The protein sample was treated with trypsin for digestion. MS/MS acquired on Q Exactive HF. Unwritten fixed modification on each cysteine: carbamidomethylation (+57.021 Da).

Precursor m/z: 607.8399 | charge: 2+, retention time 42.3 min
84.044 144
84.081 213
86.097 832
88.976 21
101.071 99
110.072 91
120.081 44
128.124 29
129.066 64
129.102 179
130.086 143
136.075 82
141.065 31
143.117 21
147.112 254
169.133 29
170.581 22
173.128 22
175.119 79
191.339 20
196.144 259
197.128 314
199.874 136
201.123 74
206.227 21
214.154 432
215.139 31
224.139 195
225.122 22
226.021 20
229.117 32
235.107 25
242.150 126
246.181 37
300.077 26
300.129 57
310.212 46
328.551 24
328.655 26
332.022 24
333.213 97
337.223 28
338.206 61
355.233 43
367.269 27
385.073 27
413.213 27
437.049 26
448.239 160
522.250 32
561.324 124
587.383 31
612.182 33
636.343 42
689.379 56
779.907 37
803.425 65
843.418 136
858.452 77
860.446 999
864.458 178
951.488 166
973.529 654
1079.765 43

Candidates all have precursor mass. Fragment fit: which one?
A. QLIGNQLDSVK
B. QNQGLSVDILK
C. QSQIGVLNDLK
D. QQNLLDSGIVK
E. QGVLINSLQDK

Answer: A
Matching the b and y ions to the spectrum gives 11 for A, 2 for B, 1 for C, 2 for D and 1 for E.

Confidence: 99%
Fragment matches: 147.112 y1, 246.181 y2, 333.213 y3, 448.239 y4, 561.324 y5, 689.379 y6, 803.425 y7, 860.446 y8, 973.529 y9, 242.150 b2, 355.233 b3, 129.102 y1-18, 130.086 y1-17, 843.418 y8-17, 224.139 b2-18, 225.122 b2-17, 337.223 b3-18, 338.206 b3-17, 636.343 b6-18, 864.458 b8-18, 951.488 b9-18, 101.071 a1, 214.154 a2, 201.123 internal LD-28, 229.117 internal LD, 300.129 internal GNQ, 413.213 internal IGNQ, 84.044 imm(Q-17), 84.081 imm(K-17), 86.097 imm(L/I)